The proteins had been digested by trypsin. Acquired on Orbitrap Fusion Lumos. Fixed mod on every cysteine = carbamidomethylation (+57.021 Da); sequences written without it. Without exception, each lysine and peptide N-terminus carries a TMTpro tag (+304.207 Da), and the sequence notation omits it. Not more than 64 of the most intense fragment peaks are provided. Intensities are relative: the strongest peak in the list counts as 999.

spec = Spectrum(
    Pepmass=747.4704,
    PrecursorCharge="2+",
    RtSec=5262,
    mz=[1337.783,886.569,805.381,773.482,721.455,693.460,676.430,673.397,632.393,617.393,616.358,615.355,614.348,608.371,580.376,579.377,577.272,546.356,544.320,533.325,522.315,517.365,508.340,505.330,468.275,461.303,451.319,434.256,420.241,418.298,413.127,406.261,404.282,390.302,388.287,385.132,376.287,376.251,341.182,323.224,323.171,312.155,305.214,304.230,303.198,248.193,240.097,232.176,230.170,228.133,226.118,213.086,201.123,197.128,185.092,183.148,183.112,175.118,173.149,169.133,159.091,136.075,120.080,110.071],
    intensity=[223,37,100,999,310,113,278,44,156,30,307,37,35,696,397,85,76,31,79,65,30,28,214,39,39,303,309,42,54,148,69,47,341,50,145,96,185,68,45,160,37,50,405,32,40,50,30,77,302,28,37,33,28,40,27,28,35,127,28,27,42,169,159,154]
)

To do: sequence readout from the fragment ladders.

A precursor at m/z 747.4704 with charge 2+ means a neutral mass of 1492.926 Da.

y ladder, read from the C-terminal end, beginning with water plus a proton (19.018):
y1 451.319: +432.301 = K(+304.21)
y2 508.340: +57.021 = G
y3 579.377: +71.037 = A
y4 676.430: +97.053 = P
y5 773.482: +97.052 = P
y6 886.569: +113.087 = L/I
From: last y ion; to: whole peptide (MH+); difference: 607.36 = tentatively F + R, after taking off the terminal +304.21, order unknown

Here is the b series, read from the N-terminus and starting from a proton (1.007):
b1 404.282: +403.275 = V with the terminal +304.21
b2 461.303: +57.021 = G
b3 608.371: +147.068 = F
b4 721.455: +113.084 = L/I

The peptide assignment is VGFLPPAGK, for which the calculated mass is 1492.926 Da. The mass differences alone cannot distinguish L from I.

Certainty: almost certain, 99%
Ions assigned:
120.080: Imm-F
226.118: internal-PAG
305.214: cleaved tag
323.171: internal-PPAG
376.287: a1
404.282: b1
451.319: y1
461.303: b2
508.340: y2
579.377: y3
580.376: a3
608.371: b3
676.430: y4
693.460: a4
721.455: b4
773.482: y5
886.569: y6